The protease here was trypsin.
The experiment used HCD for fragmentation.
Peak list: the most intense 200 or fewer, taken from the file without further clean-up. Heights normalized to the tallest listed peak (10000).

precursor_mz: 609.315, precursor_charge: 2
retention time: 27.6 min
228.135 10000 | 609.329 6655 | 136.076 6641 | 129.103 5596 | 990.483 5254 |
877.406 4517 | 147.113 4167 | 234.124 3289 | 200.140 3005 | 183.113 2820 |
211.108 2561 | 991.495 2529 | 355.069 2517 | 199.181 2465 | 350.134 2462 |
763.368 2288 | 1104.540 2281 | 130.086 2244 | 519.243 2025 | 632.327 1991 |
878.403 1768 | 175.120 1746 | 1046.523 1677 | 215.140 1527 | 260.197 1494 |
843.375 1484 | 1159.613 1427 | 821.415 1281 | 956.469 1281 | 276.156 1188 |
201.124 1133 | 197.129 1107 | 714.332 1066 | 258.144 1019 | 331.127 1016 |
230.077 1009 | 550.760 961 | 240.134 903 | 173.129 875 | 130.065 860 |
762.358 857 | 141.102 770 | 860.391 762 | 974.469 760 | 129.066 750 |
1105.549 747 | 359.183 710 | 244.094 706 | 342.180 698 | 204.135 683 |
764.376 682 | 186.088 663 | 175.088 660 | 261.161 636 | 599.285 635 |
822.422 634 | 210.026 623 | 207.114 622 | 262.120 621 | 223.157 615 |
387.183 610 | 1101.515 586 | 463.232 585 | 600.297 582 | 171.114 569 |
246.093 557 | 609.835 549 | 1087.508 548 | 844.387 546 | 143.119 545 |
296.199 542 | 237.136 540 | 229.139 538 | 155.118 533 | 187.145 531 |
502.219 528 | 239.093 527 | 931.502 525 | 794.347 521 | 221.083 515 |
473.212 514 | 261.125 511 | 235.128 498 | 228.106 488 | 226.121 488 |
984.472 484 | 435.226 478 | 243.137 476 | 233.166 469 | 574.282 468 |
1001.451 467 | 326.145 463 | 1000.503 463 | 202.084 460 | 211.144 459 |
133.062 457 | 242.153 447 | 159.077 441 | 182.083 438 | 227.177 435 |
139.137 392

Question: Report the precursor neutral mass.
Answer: Neutral mass: 1216.615 Da; formula: (m/z − 1.00728) × 2.

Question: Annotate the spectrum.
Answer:
y1 +K 147.113
y2 +E 276.156
y4 +NE 519.243
y5 +L 632.327
y6 +M 763.368
y7 +N 877.406
y9 +NI 1104.540
b2 +IN 228.135
y1-H2O 129.103
y1-NH3 130.086
y2-H2O 258.144
y4-NH3 502.219
y7-NH3 860.391
y9-NH3 1087.508
b2-NH3 211.108
a2 200.140
NIN internal 342.180
b2 iso1 229.139
y6 iso1 764.376
y7 iso1 878.403
y9 iso1 1105.549

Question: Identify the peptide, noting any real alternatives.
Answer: ININMLNEEK (prob. 99%)

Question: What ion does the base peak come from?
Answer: The m/z 228.135 peak is b2, meaning the first 2 residues (IN), charge 1+.